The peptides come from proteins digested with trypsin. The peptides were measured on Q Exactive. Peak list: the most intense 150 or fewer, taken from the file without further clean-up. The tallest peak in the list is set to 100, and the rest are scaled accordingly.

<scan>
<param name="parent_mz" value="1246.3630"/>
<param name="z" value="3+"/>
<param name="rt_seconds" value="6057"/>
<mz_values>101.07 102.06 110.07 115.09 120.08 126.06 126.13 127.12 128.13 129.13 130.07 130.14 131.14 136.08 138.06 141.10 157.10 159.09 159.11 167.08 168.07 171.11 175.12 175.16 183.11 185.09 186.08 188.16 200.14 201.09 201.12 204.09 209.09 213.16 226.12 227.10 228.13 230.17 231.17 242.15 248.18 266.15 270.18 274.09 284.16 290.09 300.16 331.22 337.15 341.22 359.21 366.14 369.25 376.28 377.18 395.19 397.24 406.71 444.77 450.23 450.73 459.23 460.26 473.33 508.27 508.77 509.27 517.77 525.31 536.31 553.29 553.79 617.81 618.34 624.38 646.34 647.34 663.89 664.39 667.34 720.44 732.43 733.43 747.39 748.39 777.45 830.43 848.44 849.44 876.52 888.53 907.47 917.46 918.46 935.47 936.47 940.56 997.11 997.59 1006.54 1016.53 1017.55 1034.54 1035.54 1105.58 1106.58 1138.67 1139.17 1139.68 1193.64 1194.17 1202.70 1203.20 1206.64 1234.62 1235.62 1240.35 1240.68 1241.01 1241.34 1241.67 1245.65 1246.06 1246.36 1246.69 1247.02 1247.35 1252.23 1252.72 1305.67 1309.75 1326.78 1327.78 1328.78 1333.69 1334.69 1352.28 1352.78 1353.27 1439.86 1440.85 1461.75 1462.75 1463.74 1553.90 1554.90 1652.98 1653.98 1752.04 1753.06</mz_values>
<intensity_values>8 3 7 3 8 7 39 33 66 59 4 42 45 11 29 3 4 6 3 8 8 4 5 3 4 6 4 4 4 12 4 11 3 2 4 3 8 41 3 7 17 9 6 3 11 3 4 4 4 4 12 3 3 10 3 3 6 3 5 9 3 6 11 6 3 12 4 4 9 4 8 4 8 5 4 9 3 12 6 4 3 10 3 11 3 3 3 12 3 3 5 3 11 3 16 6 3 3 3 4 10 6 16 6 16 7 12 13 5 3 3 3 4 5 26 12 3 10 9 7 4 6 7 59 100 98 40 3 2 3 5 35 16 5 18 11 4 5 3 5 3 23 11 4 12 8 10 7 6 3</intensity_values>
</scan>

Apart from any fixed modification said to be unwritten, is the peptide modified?
Reportable modification: yes; a TMT 6/10/11-plex tag on the N-terminus, carbamidomethylation on C28 and a TMT 6/10/11-plex tag on K29.

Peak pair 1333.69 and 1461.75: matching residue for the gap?
The step is 128.06; glutamine (Q) has residue mass 128.06 and matches it.

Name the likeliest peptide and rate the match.
1) [+229.1629]-ETWTTSVAEVQPSVLQVVNLPLVERPVC[+57.0215]K[+229.1629] (confident)

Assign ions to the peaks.
1246.69: p^3+ M+1, 1247.02: p^3+ M+2, 128.13: tag reporter, 129.13: tag reporter, 1246.36: p^3+, 131.14: tag reporter, 130.14: tag reporter, 230.17: whole tag, 1247.35: p^3+ M+3, 126.13: tag reporter, 1326.78: y9, 127.12: tag reporter, 1234.62: b9, 1461.75: b11, 1333.69: b10, 1105.58: b8, 935.47: b6, 1327.78: y9 M+1, 1034.54: b7, 1139.17: y18^2+ M+1, 359.21: b1, 1138.67: y18^2+, 1553.90: y11, 1235.62: b9 M+1, 201.09: AE internal, 663.89: y9^2+, 848.44: b5, 460.26: b2, 1462.75: b11 M+1, 747.39: b4, 917.46: b6-H2O, 284.16: PSV internal, 1334.69: b10 M+1, 1016.53: b7-H2O, 1652.98: y12, 376.28: y1, 1240.68: p-NH3^3+, 732.43: y4, 646.34: b3, 525.31: PSVLQ internal, 266.15: PSV-H2O internal, 1241.01: p-NH3^3+ M+1, 101.07: Imm-Q, 167.08: PS-H2O internal, 228.13: VQ internal, 1554.90: y11 M+1, 242.15: LQ internal, 1241.34: p-NH3^3+ M+2, 1106.58: b8 M+1, 1653.98: y12 M+1, 1035.54: b7 M+1, 185.09: PS internal, 936.47: b6 M+1, 664.39: y9^2+ M+1, 397.24: PSVL internal, 1752.04: y13, 159.09: Imm-W, 1328.78: y9 M+2, 888.53: y5, 1309.75: y9-NH3, 1352.78: y22^2+ M+1, 1139.68: y18^2+ M+2, 444.77: y5^2+, 1439.86: y10, 341.22: VLQ internal, 226.12: QP internal, 1352.28: y22^2+, 536.31: y2, 331.22: a1, 300.16: VAE internal, 1241.67: p-NH3^3+ M+3, 1006.54: a7, 171.11: VA internal, 157.10: PS-CO internal, 1203.20: y19^2+ M+1, 200.14: VQ-CO internal, 849.44: b5 M+1, 940.56: y14^2+, 231.17: whole tag M+1, 1753.06: y13 M+1, 720.44: y10^2+, 918.46: b6-H2O M+1, 1202.70: y19^2+, 777.45: y11^2+, 748.39: b4 M+1, 830.43: b5-H2O, 997.11: y15^2+, 1353.27: y22^2+ M+2, 876.52: y13^2+, 907.47: a6, 1252.23: y20^2+, 102.06: Imm-E, 647.34: b3 M+1, 213.16: VL internal